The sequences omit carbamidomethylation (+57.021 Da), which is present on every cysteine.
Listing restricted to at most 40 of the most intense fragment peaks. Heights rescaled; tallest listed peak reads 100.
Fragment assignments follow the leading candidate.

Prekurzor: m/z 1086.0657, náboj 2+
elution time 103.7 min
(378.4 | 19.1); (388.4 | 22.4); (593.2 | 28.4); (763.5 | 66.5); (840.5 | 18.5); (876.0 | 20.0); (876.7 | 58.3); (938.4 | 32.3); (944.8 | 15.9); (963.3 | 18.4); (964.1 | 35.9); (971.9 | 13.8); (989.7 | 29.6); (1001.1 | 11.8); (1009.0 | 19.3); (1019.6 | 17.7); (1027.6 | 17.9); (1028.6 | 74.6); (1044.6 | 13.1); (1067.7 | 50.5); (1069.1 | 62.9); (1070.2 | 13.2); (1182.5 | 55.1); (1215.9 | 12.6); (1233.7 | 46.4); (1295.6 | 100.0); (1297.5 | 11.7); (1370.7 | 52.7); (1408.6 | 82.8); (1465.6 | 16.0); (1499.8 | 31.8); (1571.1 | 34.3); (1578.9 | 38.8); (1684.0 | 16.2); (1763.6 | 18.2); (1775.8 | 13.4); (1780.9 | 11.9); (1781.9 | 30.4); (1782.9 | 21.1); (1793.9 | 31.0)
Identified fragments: y_4 (378.4) | y_6 (593.2) | y_8 (763.5) | y_9 (876.7) | y_10 (989.7) | y_12 (1233.7) | y_13 (1370.7) | y_14 (1499.8) | y_15 (1571.1) | y_16 (1684.0) | y_18++ (964.1) | y_19++ (1028.6) | b_8 (938.4) | b_9 (1069.1) | b_10 (1182.5) | b_11 (1295.6) | b_12 (1408.6) | b_13 (1465.6) | b_14 (1578.9) | b_15++ (840.5) | b_16 (1793.9) | y_19-H2O++ (1019.6) | b_16-H2O (1775.8) | b_9 13C (1070.2)
Proposed peptides:
1. DEGWLAEHMLILGITNPAGK[Label:13C(6)], very strong, 99%
Formula: C91[13C]6H153N25O29S
Backbone bonds with an ion: 15 of 19
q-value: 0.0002
Source protein: Phosphoenolpyruvate carboxykinase [GTP], mitochondrial (Pck2, Q8BH04)
Location: 275-294
Taxon: Mus musculus
Observed mass: 2170.117 Da

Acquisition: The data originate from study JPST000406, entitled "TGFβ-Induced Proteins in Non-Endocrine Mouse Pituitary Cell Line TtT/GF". The sample comes from Mus musculus. Sample conditions: strain: TtT/GF; material: cultured cells; silac mix: vehicle (light) and TGFβ (heavy); fraction: fraction 4. Digested with trypsin. What were the spectra measured on? LTQ Orbitrap. Fragment m/z values are accurate only to about 0.5.